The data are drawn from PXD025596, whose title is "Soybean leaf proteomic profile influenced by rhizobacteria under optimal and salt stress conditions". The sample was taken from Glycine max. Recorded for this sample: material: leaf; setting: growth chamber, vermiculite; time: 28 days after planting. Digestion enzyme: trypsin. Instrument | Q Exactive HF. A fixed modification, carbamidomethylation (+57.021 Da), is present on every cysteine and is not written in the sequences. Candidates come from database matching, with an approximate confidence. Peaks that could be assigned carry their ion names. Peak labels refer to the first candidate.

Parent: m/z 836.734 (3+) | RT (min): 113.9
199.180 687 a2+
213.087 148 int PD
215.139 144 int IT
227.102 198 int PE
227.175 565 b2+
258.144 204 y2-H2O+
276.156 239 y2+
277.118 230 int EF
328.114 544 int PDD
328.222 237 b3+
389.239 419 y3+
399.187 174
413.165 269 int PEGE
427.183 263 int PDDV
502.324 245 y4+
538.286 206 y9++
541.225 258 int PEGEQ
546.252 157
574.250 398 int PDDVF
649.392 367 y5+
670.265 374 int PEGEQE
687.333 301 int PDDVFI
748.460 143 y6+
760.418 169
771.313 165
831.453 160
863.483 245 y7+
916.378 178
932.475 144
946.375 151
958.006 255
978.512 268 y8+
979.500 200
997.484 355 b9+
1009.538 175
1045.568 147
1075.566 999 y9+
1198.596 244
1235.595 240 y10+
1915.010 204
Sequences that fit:
  LITPEGEQEFECPDDVFILEK, probability 0.99
Modifications: only the fixed ones | Elemental formula: C112H170N24O39S | Backbone bonds with an ion: 12 of 20 | Protein match: Ferredoxin (LOC100500372, C6T1J0) | Position in protein: 58-78